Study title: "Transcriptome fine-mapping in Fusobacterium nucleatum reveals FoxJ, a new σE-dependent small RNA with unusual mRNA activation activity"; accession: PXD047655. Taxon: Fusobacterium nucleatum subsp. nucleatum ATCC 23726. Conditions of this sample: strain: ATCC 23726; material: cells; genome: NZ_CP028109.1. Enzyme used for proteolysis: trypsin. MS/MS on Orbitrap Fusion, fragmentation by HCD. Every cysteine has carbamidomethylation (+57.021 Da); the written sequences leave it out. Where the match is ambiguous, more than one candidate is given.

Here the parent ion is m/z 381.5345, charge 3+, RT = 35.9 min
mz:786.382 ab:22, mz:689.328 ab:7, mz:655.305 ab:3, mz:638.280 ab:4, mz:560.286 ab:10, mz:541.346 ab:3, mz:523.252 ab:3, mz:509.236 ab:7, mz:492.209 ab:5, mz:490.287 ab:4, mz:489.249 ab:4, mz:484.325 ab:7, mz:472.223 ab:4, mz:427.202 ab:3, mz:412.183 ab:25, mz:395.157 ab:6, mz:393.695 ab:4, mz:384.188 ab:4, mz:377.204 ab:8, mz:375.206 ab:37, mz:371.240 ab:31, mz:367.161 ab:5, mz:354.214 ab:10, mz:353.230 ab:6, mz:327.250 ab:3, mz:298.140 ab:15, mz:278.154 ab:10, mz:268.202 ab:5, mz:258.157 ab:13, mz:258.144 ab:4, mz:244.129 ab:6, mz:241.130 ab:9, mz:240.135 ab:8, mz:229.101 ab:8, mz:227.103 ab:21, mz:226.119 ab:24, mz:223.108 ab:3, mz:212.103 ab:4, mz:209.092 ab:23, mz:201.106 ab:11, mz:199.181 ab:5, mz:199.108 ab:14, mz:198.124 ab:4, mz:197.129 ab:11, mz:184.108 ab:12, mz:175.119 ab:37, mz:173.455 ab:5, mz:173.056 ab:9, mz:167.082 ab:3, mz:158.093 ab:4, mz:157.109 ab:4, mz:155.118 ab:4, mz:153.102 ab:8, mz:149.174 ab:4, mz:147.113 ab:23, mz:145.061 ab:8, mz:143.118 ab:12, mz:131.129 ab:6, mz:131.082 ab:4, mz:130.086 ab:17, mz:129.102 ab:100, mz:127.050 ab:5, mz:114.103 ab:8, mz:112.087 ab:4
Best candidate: IDKPEANPMK, 0.99
PTMs: none; Chemical formula: C49H83N13O16S; Precursor error: +1.3 ppm; Source protein: Translation initiation factor IF-2 (infB, Q8R5Z1)
Interpreted peaks: y1-H2O (129.10), y1-NH3 (130.09), y1 (147.11), y2 (278.15), y3 (375.21), y7^2+ (393.70), y4-NH3 (472.22), y4 (489.25), y5 (560.29), y6 (689.33), y7 (786.38)